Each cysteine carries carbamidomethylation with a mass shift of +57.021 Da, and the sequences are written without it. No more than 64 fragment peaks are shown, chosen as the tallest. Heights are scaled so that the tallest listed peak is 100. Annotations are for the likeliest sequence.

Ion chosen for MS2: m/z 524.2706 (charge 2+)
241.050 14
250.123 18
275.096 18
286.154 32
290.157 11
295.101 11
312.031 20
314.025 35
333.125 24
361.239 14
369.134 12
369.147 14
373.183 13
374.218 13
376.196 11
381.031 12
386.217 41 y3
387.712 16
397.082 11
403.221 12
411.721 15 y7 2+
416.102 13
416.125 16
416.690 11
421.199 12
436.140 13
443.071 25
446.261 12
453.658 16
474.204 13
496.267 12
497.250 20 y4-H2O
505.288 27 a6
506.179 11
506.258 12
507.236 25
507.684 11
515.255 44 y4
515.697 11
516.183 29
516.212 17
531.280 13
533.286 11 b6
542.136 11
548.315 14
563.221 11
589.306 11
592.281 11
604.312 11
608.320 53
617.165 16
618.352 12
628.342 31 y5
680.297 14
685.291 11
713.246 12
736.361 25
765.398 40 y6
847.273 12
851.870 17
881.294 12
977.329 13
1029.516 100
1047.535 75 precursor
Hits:
* GPAGHIEPNR	99%
Modifications: none; Elemental formula: C44H70N16O14; Calculated mass: 1046.5257 Da; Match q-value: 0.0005; Protein's organism: Caulobacter vibrioides; Residues the ladder does not order: G1-A3, P8-R10

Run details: The material is from Caulobacter vibrioides NA1000. Conditions of this sample: strain: NA1000; material: whole cells. The protease here was trypsin. Measured on timsTOF Pro.